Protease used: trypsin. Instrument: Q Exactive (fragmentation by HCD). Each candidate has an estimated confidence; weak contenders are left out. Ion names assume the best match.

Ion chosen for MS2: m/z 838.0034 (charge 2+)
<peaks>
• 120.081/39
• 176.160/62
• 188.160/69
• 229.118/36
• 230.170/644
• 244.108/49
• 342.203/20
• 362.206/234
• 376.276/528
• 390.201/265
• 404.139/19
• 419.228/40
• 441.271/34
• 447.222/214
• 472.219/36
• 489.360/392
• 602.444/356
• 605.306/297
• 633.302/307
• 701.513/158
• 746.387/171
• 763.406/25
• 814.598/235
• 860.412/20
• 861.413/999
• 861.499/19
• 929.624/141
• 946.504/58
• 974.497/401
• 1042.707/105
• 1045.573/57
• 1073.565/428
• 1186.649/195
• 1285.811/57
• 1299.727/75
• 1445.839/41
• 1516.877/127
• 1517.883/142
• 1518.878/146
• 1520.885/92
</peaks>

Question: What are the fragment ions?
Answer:
| m/z | ion |
|---|---|
| 376.276 | y1 +K[+229.1629] |
| 489.360 | y2 +L |
| 602.444 | y3 +L |
| 701.513 | y4 +V |
| 814.598 | y5 +L |
| 929.624 | y6 +D |
| 1042.707 | y7 +L |
| 1285.811 | y9 +GW |
| 390.201 | b1 +[+229.1629]-C[+57.0215] |
| 447.222 | b2 +G |
| 633.302 | b3 +W |
| 746.387 | b4 +L |
| 861.413 | b5 +D |
| 974.497 | b6 +L |
| 1073.565 | b7 +V |
| 1186.649 | b8 +L |
| 1299.727 | b9 +L |
| 362.206 | a1 |
| 419.228 | a2 |
| 605.306 | a3 |
| 946.504 | a6 |
| 1045.573 | a7 |
| 229.118 | int LD |
| 244.108 | int GW |
| 342.203 | int LDL |
| 441.271 | int LDLV |
| 472.219 | int GWLD |
| 230.170 | intact tag |

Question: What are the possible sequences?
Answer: [+229.1629]-C[+57.0215]GWLDLVLLK[+229.1629]
Confidence: 0.99
Other possibilities: none found

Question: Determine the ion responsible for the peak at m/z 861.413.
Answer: The identity of the m/z 861.413 peak is b5: the first 5 residues (CGWLD), charge 1+.

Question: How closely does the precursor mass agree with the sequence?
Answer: We calculate m/z 838.0045, so the error is -1.3 ppm.

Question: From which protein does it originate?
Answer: Adenylosuccinate synthetase isozyme 2 (ADSS2, P30520), residues 338 to 347.

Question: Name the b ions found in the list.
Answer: b1, b2, b3, b4, b5, b6, b7, b8 and b9.